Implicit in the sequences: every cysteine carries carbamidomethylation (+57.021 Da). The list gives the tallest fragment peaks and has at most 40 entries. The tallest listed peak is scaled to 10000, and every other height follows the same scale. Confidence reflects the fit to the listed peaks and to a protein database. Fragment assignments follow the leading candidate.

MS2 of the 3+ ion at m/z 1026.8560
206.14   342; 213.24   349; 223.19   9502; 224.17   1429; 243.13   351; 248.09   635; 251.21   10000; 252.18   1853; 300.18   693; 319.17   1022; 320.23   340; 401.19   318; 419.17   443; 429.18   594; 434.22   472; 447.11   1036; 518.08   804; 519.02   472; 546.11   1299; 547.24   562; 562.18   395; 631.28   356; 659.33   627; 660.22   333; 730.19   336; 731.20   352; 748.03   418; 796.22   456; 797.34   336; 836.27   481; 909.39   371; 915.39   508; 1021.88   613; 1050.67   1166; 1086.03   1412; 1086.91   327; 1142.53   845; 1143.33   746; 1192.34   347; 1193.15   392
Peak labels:
y2: 248.09
y3: 319.17
y4: 434.22
y6: 562.18
y22++: 1086.03
y23++: 1142.53
b2: 251.21
b8: 909.39
a2: 223.19
ID: HLPDSFVIAGNVGTPEAVRELENAGADATK
Confidence: probable, 90%
Molecular formula: C133H212N38O46 | Calculated monoisotopic mass: 3077.5418 Da | Precursor error: +1.4 ppm | Explained intensity: 57% | Bonds covered: 7 of 29 | Source protein: GMP reductase (guaC, O05269) | Position in protein: 137-166 | Measured neutral mass: 3077.546 Da | Residues whose order the peaks leave open: H1-L2, P3-V7, A9-A24, G25-A26, T29-K30

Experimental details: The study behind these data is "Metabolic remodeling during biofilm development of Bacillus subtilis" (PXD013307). The sample under study is from Bacillus subtilis subsp. subtilis NCIB 3610 = ATCC 6051 = DSM 10. Digestion enzyme: trypsin. Which fragmentation method? HCD. Fragment masses are of low resolution, good to about 0.5 m/z.